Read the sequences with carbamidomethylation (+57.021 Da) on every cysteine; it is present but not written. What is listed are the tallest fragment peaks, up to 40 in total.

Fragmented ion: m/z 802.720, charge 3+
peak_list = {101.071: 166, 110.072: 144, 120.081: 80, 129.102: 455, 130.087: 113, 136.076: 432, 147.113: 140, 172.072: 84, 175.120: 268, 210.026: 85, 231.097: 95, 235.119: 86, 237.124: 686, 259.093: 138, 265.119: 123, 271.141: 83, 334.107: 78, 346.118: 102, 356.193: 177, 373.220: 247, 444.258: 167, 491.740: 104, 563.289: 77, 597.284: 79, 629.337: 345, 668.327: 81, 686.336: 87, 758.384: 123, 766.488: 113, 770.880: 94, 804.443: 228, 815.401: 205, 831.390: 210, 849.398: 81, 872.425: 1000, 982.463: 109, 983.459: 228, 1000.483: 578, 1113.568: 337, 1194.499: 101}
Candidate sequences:
1. [Carbamyl]-EEVKEAYMGNVLQGGEGQAPTR (85%)
Bond coverage: 10 of 21
Fragment ions:
ion	m/z
imm(Q)	101.071
imm(Y)	136.076
internal GN	172.072
y1	175.120
internal GNV	271.141
y3-NH3	356.193
y3	373.220
y4	444.258
y10-H2O²⁺	491.740
y6	629.337
y7	758.384
y8	815.401
y9	872.425
y10-H2O	982.463
y10-NH3	983.459
y10	1000.483
y11	1113.568
b10	1194.499

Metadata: Source organism: Homo sapiens. Recorded for this sample: material: ejaculated spermatozoa. Proteolysis: trypsin. The fragmentation method was HCD.